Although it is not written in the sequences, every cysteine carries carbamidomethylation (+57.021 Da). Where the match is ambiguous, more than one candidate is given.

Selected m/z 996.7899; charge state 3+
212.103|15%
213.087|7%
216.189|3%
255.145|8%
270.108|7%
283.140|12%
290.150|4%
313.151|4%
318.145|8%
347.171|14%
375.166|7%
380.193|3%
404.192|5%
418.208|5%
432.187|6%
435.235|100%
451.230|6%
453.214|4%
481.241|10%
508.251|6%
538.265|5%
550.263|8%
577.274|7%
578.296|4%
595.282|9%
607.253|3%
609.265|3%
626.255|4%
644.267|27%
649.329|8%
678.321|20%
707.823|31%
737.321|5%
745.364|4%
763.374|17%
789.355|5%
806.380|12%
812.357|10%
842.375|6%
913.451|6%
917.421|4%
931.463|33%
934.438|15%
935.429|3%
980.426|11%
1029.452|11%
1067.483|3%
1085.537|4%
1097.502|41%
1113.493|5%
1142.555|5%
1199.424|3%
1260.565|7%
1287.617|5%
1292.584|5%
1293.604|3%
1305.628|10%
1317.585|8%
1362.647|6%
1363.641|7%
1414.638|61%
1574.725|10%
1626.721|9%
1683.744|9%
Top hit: GPGAPGASPAPAPGGYGPDPGYYQQGADPYR (98%)
Modified residues: none | Molecular formula: C134H186N36O43 | Theoretical neutral mass: 2987.3474 Da | Error: +0.1 ppm | Explained intensity: 82% | Cleavages seen: 20 of 30 | Protein match: Chitin synthase (CTHT_0051660, G0SDG1) | Residues: 72-102 | Measured neutral mass: 2987.348 Da | Order taken from the database: G1-G3, G6-A7, P9-A10, P11-A12, P13-G14, P18-D19, G26-A27, P29-R31
What each peak is:
212.103|15% "b3+"
213.087|7% "internal-PD"
216.189|3% "none"
255.145|8% "a4+"
270.108|7% "internal-GPD"
283.140|12% "b4+"
290.150|4% "none"
313.151|4% "internal-PGAS"
318.145|8% "internal-YGP"
347.171|14% "none"
375.166|7% "internal-PGGY"
380.193|3% "b5+"
404.192|5% "none"
418.208|5% "y3-NH3+"
432.187|6% "internal-PGGYG"
435.235|100% "y3+"
451.230|6% "internal-PGAPGA"
453.214|4% "none"
481.241|10% "internal-PGASPA"
508.251|6% "b7+"
538.265|5% "none"
550.263|8% "y4+"
577.274|7% "b8-H2O+"
578.296|4% "none"
595.282|9% "b8+"
607.253|3% "none"
609.265|3% "internal-PGYYQ"
626.255|4% "none"
644.267|27% "none"
649.329|8% "none"
678.321|20% "y6+"
707.823|31% "y12++"
737.321|5% "internal-PGYYQQ"
745.364|4% "b10-H2O+"
763.374|17% "b10+"
789.355|5% "y7-NH3+"
806.380|12% "y7+"
812.357|10% "none"
842.375|6% "y15++"
913.451|6% "b12-H2O+"
917.421|4% "none"
931.463|33% "b12+"
934.438|15% "y8+"
935.429|3% "none"
980.426|11% "none"
1029.452|11% "y19++"
1067.483|3% "none"
1085.537|4% "b14+"
1097.502|41% "y9+"
1113.493|5% "y21++"
1142.555|5% "b15+"
1199.424|3% "none"
1260.565|7% "y10+"
1287.617|5% "b16-H2O+"
1292.584|5% "none"
1293.604|3% "none"
1305.628|10% "b16+"
1317.585|8% "y11+"
1362.647|6% "b17+"
1363.641|7% "b17+ isotope"
1414.638|61% "y12+"
1574.725|10% "b19+"
1626.721|9% "y14+"
1683.744|9% "y15+"

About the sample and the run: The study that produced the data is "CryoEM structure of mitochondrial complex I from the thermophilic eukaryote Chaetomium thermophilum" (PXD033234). The sample under study is from Thermochaetoides thermophila. Conditions of this sample: material: purified mitochondrial complex I. For digestion, trypsin was used. The instrument was Orbitrap Fusion Lumos, and the fragmentation method was HCD.